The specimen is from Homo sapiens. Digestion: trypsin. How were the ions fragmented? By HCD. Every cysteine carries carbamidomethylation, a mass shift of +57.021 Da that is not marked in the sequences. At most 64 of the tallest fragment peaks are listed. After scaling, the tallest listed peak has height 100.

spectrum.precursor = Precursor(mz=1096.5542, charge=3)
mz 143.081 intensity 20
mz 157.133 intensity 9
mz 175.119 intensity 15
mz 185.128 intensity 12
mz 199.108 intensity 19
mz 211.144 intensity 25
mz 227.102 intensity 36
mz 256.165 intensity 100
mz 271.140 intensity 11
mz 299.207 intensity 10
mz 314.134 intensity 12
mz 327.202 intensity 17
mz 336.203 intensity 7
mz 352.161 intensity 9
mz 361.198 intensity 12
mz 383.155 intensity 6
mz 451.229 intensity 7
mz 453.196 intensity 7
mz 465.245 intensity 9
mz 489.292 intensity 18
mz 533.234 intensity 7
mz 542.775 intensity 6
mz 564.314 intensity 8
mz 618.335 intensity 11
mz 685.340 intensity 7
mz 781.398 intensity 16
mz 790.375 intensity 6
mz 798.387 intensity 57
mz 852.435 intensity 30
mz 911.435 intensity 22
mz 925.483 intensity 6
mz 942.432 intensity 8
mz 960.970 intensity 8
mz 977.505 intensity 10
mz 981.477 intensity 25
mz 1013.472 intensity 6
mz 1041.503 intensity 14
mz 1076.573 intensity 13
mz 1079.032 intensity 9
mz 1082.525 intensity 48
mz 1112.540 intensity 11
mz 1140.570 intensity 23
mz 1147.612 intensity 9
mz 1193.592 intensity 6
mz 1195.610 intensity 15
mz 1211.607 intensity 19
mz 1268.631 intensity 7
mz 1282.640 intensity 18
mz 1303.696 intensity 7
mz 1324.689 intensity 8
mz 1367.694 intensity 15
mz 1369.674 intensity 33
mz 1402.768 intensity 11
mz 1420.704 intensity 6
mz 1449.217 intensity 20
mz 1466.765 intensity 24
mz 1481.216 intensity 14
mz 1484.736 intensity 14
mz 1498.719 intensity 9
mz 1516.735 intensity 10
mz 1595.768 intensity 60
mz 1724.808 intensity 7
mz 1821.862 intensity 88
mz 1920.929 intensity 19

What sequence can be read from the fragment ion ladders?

The precursor ion (m/z 1096.5542, charge 3+) has a neutral mass of 3286.641 Da.

y series read C-terminus first; origin at water plus a proton (19.018):
y1 175.119: +156.101 = R
y2 361.198: +186.079 = W
y3 489.292: +128.094 = K
y4 618.335: +129.043 = E
y5 781.398: +163.063 = Y
y6 852.435: +71.037 = A
y7 981.477: +129.042 = E
y8 1082.525: +101.048 = T
y9 1195.610: +113.085 = L/I
y10 1282.640: +87.030 = S
y11 1369.674: +87.034 = S
y12 1498.719: +129.045 = E
y13 1595.768: +97.049 = P
y14 1724.808: +129.040 = E
y15 1821.862: +97.054 = P
y16 1920.929: +99.067 = V
Last y ion to whole peptide (MH+): 1366.72 = a stretch of undetermined residues

The b series goes from the N-terminus, and its starting value is a proton (1.007):
b2 143.081: +142.074 = perhaps A + A
b3 256.165: +113.084 = L/I
b4 327.202: +71.037 = A
b? 790.375: +463.173 = a stretch of undetermined residues
b? 1268.631: +478.256 = a stretch of undetermined residues
b? 1367.694: +99.063 = V
b? 1466.765: +99.071 = V

These singly charged ions give only part of the sequence: {142.074}LA{463.173}{478.256}VVPEPESSLTEAYEKWR. Any L could be I.

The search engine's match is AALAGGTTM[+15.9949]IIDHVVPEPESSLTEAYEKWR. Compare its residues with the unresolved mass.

AA accounts for the 142.074 gap (calc. 142.074).
GGTTM[+15.9949] accounts for the 463.173 gap (calc. 463.174).
IIDH accounts for the 478.256 gap (calc. 478.254).
Total: 3286.618 Da calculated, 3286.641 Da from the precursor.

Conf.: 90%
Fragment annotation: 143.081 b2+; 157.133 int(AL-CO); 175.119 y1+; 185.128 int(AL); 199.108 int(PE-CO); 227.102 int(PE); 256.165 b3+; 299.207 a4+; 314.134 int(PES); 327.202 b4+; 336.203 int(HVV); 352.161 int(DHV); 361.198 y2+; 451.229 int(DHVV); 453.196 int(PEPE); 465.245 int(IDHV); 489.292 y3+; 618.335 y4+; 685.340 y11++; 781.398 y5+; 790.375 b9+; 798.387 y13++; 852.435 y6+; 911.435 y15++; 960.970 y16++; 981.477 y7+; 1079.032 y18++; 1082.525 y8+; 1195.610 y9+; 1268.631 b13+; 1282.640 y10+; 1303.696 b14-CH4SO+; 1367.694 b14+; 1369.674 y11+; 1402.768 b15-CH4SO+; 1449.217 y26-CH4SO++; 1466.765 b15+; 1481.216 y26++; 1484.736 y27-CH4SO++; 1498.719 y12+; 1516.735 y27++; 1595.768 y13+; 1724.808 y14+; 1821.862 y15+; 1920.929 y16+